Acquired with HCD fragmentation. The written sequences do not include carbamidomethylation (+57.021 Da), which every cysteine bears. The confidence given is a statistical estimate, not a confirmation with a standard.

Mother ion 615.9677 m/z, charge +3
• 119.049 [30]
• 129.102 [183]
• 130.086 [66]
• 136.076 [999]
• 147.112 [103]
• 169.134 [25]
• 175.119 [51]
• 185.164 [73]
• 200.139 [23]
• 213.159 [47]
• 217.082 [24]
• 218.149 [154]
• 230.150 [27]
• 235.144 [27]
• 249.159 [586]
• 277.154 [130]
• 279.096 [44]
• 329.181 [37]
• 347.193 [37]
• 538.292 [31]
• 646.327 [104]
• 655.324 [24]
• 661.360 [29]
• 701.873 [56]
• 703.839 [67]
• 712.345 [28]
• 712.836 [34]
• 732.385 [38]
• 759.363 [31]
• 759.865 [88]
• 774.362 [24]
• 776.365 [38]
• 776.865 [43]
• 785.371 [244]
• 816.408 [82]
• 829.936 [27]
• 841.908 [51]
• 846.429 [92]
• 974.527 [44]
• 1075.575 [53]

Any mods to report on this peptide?
No modifications to list.

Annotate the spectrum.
{"147.11": "y1 +K", "218.15": "y2 +A", "347.19": "y3 +E", "732.39": "y7", "846.43": "y8 +N", "974.53": "y9 +K", "1075.58": "y10 +T", "538.29": "y10++", "646.33": "y12++ +SE", "703.84": "y13++ +D", "785.37": "y14++ +Y", "841.91": "y15++ +L", "277.15": "b2 +YL", "129.10": "y1-H2O", "130.09": "y1-NH3", "200.14": "y2-H2O", "329.18": "y3-H2O", "776.37": "y14-H2O++", "776.87": "y14-NH3++", "249.16": "a2", "217.08": "internal-SE", "230.15": "internal-TK", "279.10": "internal-YD", "136.08": "immonium Y"}

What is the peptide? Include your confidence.
1. YLYDSETKNANSLEAK: 99%